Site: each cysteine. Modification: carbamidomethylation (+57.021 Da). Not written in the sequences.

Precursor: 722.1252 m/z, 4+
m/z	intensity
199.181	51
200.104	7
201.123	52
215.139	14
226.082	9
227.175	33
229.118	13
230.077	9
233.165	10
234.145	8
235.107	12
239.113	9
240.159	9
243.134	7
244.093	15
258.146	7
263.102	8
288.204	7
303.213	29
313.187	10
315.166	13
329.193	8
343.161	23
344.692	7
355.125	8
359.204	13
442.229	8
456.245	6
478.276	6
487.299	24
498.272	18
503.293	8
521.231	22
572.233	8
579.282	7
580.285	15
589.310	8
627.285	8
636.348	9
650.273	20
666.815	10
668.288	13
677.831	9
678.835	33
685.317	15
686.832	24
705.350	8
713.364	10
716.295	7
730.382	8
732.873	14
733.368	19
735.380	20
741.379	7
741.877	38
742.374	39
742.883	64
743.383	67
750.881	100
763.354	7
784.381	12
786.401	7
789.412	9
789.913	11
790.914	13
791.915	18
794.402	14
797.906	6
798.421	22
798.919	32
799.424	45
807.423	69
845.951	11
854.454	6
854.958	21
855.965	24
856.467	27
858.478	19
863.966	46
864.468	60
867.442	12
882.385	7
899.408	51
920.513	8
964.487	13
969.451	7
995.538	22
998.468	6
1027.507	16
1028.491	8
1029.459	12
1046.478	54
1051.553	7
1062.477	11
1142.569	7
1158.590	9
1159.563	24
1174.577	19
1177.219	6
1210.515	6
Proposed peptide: unassigned

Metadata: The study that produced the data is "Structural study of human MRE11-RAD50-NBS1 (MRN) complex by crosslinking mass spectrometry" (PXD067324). The sample was prepared from Homo sapiens. Crosslinking mass spectrometry of purified recombinant human MRE11-RAD50-NBS1 (MRN) complex bound to DNA in the presence of ATM, to support cryo-EM structural models of DNA end sensing. One crosslinked gel sample was injected twice with two stepped collision energy settings. Sample conditions: material: purified recombinant MRN complex with ATM and DNA; strain: Expi293F (expression host); treatment: BS3 crosslinking with 80 bp dsDNA, ATP and ATM; extract: in-gel trypsin digest. Proteins were digested with trypsin. MS instrument: Orbitrap Exploris 480. Multiply charged fragments may be listed at their singly charged m/z, since the data were charge-deconvoluted.